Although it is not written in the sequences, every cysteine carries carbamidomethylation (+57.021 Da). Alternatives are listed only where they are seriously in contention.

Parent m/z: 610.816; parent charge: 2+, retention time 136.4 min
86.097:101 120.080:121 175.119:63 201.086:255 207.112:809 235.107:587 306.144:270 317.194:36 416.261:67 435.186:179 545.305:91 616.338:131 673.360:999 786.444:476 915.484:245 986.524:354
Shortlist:
1. SFAELGAEVAAR (prob. 0.99)
Modifications: none | Theoretical neutral mass: 1219.6197 Da | Share of listed intensity explained: 100% | Bonds covered: 9 of 11 | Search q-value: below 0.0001 | Protein: Ribosomal RNA small subunit methyltransferase H (rsmH, Q88N84) | Location: 82-93 | Residues whose order the peaks leave open: S1-F2
Peaks accounted for: 175.119 = y1+ | 317.194 = y3+ | 416.261 = y4+ | 545.305 = y5+ | 616.338 = y6+ | 673.360 = y7+ | 786.444 = y8+ | 915.484 = y9+ | 986.524 = y10+ | 235.107 = b2+ | 306.144 = b3+ | 435.186 = b4+ | 207.112 = a2+ | 201.086 = int. AE | 86.097 = imm L/I | 120.080 = imm F

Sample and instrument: This one is from Pseudomonas putida KT2440. The sample: strain: PaW85 (KT2440 isogenic); material: whole cells; genotype: rluA deletion; medium: M9 glucose + casamino acids; time: mid-log phase. The peptides result from digestion with trypsin. The mass spectrometer was LTQ Orbitrap XL.